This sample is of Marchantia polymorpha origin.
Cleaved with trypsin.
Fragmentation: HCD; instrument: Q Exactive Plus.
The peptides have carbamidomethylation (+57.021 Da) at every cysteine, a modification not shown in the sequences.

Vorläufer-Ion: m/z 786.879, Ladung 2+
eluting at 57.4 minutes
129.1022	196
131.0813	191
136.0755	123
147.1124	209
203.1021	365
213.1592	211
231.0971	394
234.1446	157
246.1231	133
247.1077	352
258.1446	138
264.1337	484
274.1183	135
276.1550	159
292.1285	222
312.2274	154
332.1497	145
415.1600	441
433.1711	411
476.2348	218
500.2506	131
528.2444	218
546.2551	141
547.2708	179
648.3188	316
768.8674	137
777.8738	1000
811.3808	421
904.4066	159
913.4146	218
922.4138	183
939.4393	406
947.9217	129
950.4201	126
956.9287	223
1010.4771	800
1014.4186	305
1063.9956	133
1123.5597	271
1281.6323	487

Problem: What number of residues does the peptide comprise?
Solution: Residues: 14.

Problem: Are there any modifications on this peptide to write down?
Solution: Modifications to report: none.

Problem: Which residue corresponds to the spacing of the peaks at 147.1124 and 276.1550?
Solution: The difference is 129.0426, which corresponds to glutamate (E), residue mass 129.0426.

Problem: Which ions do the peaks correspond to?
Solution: 147.1124: y1+ +K; 276.1550: y2+ +E; 476.2348: y4+ +AE; 547.2708: y5+ +A; 648.3188: y6+ +T; 811.3808: y7+ +Y; 939.4393: y8+ +Q; 1010.4771: y9+ +A; 1123.5597: y10+ +L; 1281.6323: y12+ +GT; 292.1285: b2+ +QY; 129.1022: y1-H2O+; 258.1446: y2-H2O+; 922.4138: y8-NH3+; 274.1183: b2-H2O+; 433.1711: b4-NH3+; 546.2551: b5-NH3+; 264.1337: a2+; 777.8738: precursor-H2O++; 136.0755: Y immonium

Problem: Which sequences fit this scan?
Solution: QYGTLAQYTAAEEK 99%

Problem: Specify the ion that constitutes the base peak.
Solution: mz=777.8738; ion=precursor-H2O++; description=the whole peptide after loss of water

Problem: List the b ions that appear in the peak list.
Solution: b2.

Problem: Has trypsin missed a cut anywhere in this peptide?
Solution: Zero.